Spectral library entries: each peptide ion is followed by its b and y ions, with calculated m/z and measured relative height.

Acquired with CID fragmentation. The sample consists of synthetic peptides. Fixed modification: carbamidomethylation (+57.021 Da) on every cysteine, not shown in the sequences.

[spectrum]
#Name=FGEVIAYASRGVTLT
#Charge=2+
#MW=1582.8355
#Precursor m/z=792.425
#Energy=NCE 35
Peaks
MZ 233.150 INT 3 y2; MZ 334.140 INT 16 b3; MZ 334.197 INT 16 y3; MZ 367.214 INT 1 y7++; MZ 433.208 INT 11 b4; MZ 433.266 INT 11 y4; MZ 484.264 INT 1 y9++; MZ 490.287 INT 3 y5; MZ 546.292 INT 14 b5; MZ 576.296 INT 3 b11++;
MZ 576.325 INT 3 y11++; MZ 617.329 INT 21 b6; MZ 625.830 INT 13 b12++; MZ 625.859 INT 13 y12++; MZ 646.388 INT 30 y6; MZ 676.354 INT 75 b13++; MZ 690.380 INT 3 y13++; MZ 718.891 INT 21 y14++; MZ 732.896 INT 86 b14++; MZ 733.420 INT 100 y7;
MZ 780.393 INT 17 b7; MZ 804.457 INT 37 y8; MZ 851.430 INT 25 b8; MZ 938.462 INT 18 b9; MZ 967.521 INT 42 y9; MZ 1038.558 INT 46 y10; MZ 1094.563 INT 22 b10; MZ 1151.584 INT 21 b11; MZ 1151.642 INT 21 y11; MZ 1250.653 INT 90 b12;
MZ 1250.710 INT 90 y12; MZ 1351.700 INT 23 b13; MZ 1436.774 INT 1 y14; MZ 1464.785 INT 1 b14

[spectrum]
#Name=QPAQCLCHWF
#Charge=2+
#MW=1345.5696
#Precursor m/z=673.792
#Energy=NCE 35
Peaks
MZ 226.119 INT 1 b2; MZ 297.156 INT 10 b3; MZ 352.166 INT 25 y2; MZ 425.214 INT 12 b4; MZ 489.224 INT 94 y3; MZ 498.213 INT 6 b8++; MZ 525.718 INT 47 y7++; MZ 561.236 INT 40 y8++; MZ 585.245 INT 5 b5; MZ 591.253 INT 22 b9++;
MZ 609.763 INT 8 y9++; MZ 649.255 INT 100 y4; MZ 698.329 INT 15 b6; MZ 762.339 INT 55 y5; MZ 858.360 INT 6 b7; MZ 922.370 INT 69 y6; MZ 995.419 INT 8 b8; MZ 1050.428 INT 5 y7; MZ 1121.466 INT 7 y8; MZ 1181.498 INT 1 b9;
MZ 1218.518 INT 1 y9

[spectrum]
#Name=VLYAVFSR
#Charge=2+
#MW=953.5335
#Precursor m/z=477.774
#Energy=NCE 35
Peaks
MZ 175.119 INT 1 y1; MZ 213.160 INT 24 b2; MZ 254.648 INT 1 y4++; MZ 262.151 INT 5 y2; MZ 290.166 INT 1 y5++; MZ 371.698 INT 14 y6++; MZ 376.223 INT 10 b3; MZ 409.219 INT 23 y3; MZ 428.240 INT 1 y7++; MZ 447.260 INT 12 b4;
MZ 508.288 INT 19 y4; MZ 546.329 INT 15 b5; MZ 579.325 INT 22 y5; MZ 693.397 INT 4 b6; MZ 742.388 INT 100 y6; MZ 780.429 INT 1 b7; MZ 855.472 INT 2 y7

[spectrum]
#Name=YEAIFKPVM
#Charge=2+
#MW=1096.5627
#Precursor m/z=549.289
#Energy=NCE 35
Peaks
MZ 237.641 INT 1 y4++; MZ 249.127 INT 4 y2; MZ 293.113 INT 56 b2; MZ 311.175 INT 1 y5++; MZ 346.180 INT 11 y3; MZ 364.150 INT 34 b3; MZ 403.236 INT 2 y7++; MZ 425.229 INT 2 b7++; MZ 467.757 INT 5 y8++; MZ 474.274 INT 25 y4;
MZ 474.763 INT 25 b8++; MZ 477.234 INT 32 b4; MZ 621.343 INT 69 y5; MZ 624.303 INT 11 b5; MZ 734.427 INT 25 y6; MZ 752.398 INT 6 b6; MZ 805.464 INT 100 y7; MZ 849.451 INT 1 b7; MZ 934.507 INT 3 y8; MZ 948.519 INT 19 b8

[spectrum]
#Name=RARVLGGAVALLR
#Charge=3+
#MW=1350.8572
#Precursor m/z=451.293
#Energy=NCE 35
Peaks
MZ 175.119 INT 30 y1; MZ 192.627 INT 8 b3++; MZ 201.147 INT 1 y3++; MZ 228.146 INT 6 b2; MZ 236.666 INT 1 y4++; MZ 242.161 INT 4 b4++; MZ 286.200 INT 3 y5++; MZ 288.203 INT 6 y2; MZ 298.703 INT 1 b5++; MZ 321.719 INT 1 y6++;
MZ 327.214 INT 4 b6++; MZ 350.229 INT 1 y7++; MZ 355.725 INT 3 b7++; MZ 378.740 INT 1 y8++; MZ 384.247 INT 3 b3; MZ 391.243 INT 6 b8++; MZ 401.287 INT 17 y3; MZ 435.282 INT 1 y9++; MZ 440.777 INT 15 b9++; MZ 472.324 INT 54 y4;
MZ 476.296 INT 56 b10++; MZ 483.315 INT 1 b4; MZ 484.816 INT 3 y10++; MZ 532.838 INT 100 b11++; MZ 562.867 INT 3 y11++; MZ 571.393 INT 21 y5; MZ 589.380 INT 43 b12++; MZ 596.399 INT 1 b5; MZ 598.385 INT 30 y12++; MZ 642.430 INT 6 y6;
MZ 699.451 INT 7 y7; MZ 710.442 INT 1 b7; MZ 756.473 INT 16 y8; MZ 781.479 INT 1 b8; MZ 869.557 INT 5 y9; MZ 880.548 INT 1 b9; MZ 951.585 INT 2 b10; MZ 968.625 INT 4 y10; MZ 1064.669 INT 2 b11

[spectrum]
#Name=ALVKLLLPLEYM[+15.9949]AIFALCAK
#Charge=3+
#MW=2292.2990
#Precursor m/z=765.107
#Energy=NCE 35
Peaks
MZ 218.150 INT 2 y2; MZ 263.192 INT 1 b5++; MZ 284.197 INT 4 b3; MZ 355.189 INT 1 y6++; MZ 376.276 INT 1 b7++; MZ 378.181 INT 58 y3; MZ 412.292 INT 3 b4; MZ 424.802 INT 1 b8++; MZ 447.249 INT 2 y8++; MZ 481.344 INT 1 b9++;
MZ 491.265 INT 47 y4; MZ 520.767 INT 12 y9++; MZ 525.376 INT 3 b5; MZ 545.865 INT 2 b10++; MZ 562.302 INT 39 y5; MZ 602.299 INT 22 y10++; MZ 627.397 INT 11 b11++; MZ 638.460 INT 38 b6; MZ 666.820 INT 7 y11++; MZ 700.915 INT 38 b12++;
MZ 709.370 INT 99 y6; MZ 723.362 INT 2 y12++; MZ 736.433 INT 37 b13++; MZ 751.544 INT 100 b7; MZ 771.888 INT 5 y13++; MZ 792.975 INT 24 b14++; MZ 822.454 INT 34 y7; MZ 848.597 INT 2 b8; MZ 866.510 INT 14 b15++; MZ 893.491 INT 32 y8;
MZ 958.570 INT 76 b17++; MZ 961.681 INT 7 b9; MZ 1005.562 INT 2 y17++; MZ 1038.585 INT 10 b18++; MZ 1040.527 INT 21 y9; MZ 1090.723 INT 16 b10; MZ 1111.638 INT 2 y19++; MZ 1203.590 INT 7 y10; MZ 1253.787 INT 5 b11; MZ 1332.633 INT 2 y11;
MZ 1400.822 INT 1 b12

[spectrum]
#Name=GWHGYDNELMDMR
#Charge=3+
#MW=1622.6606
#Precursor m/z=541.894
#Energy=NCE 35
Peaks
MZ 175.119 INT 3 y1; MZ 191.087 INT 1 b3++; MZ 211.097 INT 3 y3++; MZ 244.108 INT 6 b2; MZ 276.617 INT 7 y4++; MZ 301.130 INT 2 b5++; MZ 306.159 INT 37 y2; MZ 333.159 INT 15 y5++; MZ 381.167 INT 4 b3; MZ 397.680 INT 4 y6++;
MZ 415.664 INT 4 b7++; MZ 421.186 INT 76 y3; MZ 438.188 INT 4 b4; MZ 454.702 INT 6 y7++; MZ 480.186 INT 28 b8++; MZ 512.215 INT 7 y8++; MZ 536.728 INT 3 b9++; MZ 552.227 INT 100 y4; MZ 593.747 INT 10 y9++; MZ 601.252 INT 4 b5;
MZ 602.248 INT 18 b10++; MZ 659.761 INT 11 b11++; MZ 665.311 INT 42 y5; MZ 690.787 INT 6 y11++; MZ 716.279 INT 11 b6; MZ 725.282 INT 5 b12++; MZ 783.827 INT 5 y12++; MZ 794.354 INT 3 y6; MZ 830.322 INT 6 b7; MZ 908.396 INT 1 y7;
MZ 959.364 INT 18 b8; MZ 1023.423 INT 1 y8; MZ 1072.448 INT 4 b9; MZ 1318.516 INT 1 b11

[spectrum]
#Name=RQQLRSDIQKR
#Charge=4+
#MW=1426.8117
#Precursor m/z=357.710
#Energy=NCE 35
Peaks
MZ 143.087 INT 1 b2++; MZ 152.111 INT 1 y2++; MZ 175.119 INT 5 y1; MZ 182.124 INT 1 y4+++; MZ 216.140 INT 1 y3++; MZ 249.477 INT 1 y6+++; MZ 257.152 INT 1 b6+++; MZ 263.658 INT 1 b4++; MZ 272.682 INT 31 y4++; MZ 285.167 INT 2 b2;
MZ 295.495 INT 1 b7+++; MZ 301.510 INT 1 y7+++; MZ 303.214 INT 11 y2; MZ 330.195 INT 1 y5++; MZ 333.189 INT 1 b8+++; MZ 339.205 INT 2 y8+++; MZ 373.711 INT 1 y6++; MZ 375.876 INT 1 b9+++; MZ 381.891 INT 1 y9+++; MZ 385.225 INT 1 b6++;
MZ 413.226 INT 2 b3; MZ 424.577 INT 3 y10+++; MZ 431.272 INT 9 y3; MZ 442.738 INT 100 b7++; MZ 451.762 INT 3 y7++; MZ 499.281 INT 8 b8++; MZ 508.304 INT 3 y8++; MZ 526.310 INT 1 b4; MZ 544.357 INT 1 y4; MZ 563.310 INT 2 b9++;
MZ 572.333 INT 1 y9++; MZ 636.363 INT 1 y10++; MZ 659.383 INT 1 y5; MZ 746.416 INT 1 y6; MZ 884.470 INT 1 b7